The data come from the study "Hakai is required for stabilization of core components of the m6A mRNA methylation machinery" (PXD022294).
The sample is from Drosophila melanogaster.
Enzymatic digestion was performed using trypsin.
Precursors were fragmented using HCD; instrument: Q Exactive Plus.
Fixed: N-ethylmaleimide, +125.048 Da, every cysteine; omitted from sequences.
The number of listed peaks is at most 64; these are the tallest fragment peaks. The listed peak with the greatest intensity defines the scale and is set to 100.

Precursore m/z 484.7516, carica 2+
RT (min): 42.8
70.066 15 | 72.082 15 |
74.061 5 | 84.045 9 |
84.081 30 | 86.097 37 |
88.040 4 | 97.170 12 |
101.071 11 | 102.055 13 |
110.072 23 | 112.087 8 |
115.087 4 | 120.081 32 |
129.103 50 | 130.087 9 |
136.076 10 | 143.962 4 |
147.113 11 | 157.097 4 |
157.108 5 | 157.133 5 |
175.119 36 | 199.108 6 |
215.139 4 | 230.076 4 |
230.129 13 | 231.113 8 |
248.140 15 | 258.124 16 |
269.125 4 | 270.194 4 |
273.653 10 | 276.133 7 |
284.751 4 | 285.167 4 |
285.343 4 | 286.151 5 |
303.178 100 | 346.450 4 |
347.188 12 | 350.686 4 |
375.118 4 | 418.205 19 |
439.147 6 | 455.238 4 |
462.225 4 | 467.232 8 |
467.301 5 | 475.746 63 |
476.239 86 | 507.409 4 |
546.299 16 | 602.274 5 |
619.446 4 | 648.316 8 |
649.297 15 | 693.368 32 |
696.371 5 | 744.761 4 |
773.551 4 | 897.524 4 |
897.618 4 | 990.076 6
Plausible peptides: {"QFFKDQR": "firm, 99%"}
Formula: C44H65N13O12
Theoretical neutral mass: 967.4876 Da
Precursor mass error: +1.1 ppm
Backbone bonds with an ion: 5 of 6
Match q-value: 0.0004
Source protein: Protein purity of essence (poe, Q9VLT5)
Position in protein: 1448-1454
Residues whose order the peaks leave open: Q1-F2
Interpreted peaks: immonium Q-NH3 84.045, immonium K-NH3 84.081, immonium D 88.040, a1 101.071, immonium R-NH3 112.087, immonium F 120.081, y1-H2O 157.108, y1 175.119, a2 248.140, b2-H2O 258.124, y4++ 273.653, b2 276.133, y2-H2O 285.167, y2-NH3 286.151, y2 303.178, y5++ 347.188, y3 418.205, precursor-H2O++ 475.746, precursor-NH3++ 476.239, y4 546.299, b5-H2O 648.316, b5-NH3 649.297, y5 693.368